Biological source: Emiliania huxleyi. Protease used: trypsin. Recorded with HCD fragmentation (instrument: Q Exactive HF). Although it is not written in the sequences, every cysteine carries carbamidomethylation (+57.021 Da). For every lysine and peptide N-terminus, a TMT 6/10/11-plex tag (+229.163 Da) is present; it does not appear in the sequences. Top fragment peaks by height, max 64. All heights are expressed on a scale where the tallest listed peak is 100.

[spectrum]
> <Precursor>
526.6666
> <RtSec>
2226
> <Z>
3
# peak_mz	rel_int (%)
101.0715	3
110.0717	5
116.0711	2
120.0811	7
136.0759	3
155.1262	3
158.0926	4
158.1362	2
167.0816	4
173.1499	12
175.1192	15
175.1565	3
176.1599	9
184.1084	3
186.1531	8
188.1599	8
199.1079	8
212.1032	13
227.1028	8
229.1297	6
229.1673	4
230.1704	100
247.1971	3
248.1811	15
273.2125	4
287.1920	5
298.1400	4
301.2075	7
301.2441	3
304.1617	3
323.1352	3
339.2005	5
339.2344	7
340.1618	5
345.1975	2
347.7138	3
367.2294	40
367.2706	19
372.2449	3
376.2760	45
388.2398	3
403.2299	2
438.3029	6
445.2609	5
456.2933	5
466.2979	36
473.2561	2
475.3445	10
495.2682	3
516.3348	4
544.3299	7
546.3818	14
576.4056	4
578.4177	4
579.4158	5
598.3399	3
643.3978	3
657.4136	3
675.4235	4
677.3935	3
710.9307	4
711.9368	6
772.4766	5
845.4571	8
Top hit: GTGVVSDKK - 0.99
Modified residues: only the fixed ones | Calculated mass: 1576.9757 Da | Bonds covered: 7 of 8 | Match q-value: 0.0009 | Order not fixed by the main ion series: S6-D7
Assigned peaks: {"230.1704": "whole tag", "287.1920": "b1", "367.2706": "y2 2+", "376.2760": "y1", "388.2398": "b2", "445.2609": "b3", "516.3348": "a4", "544.3299": "b4", "643.3978": "b5", "845.4571": "b7"}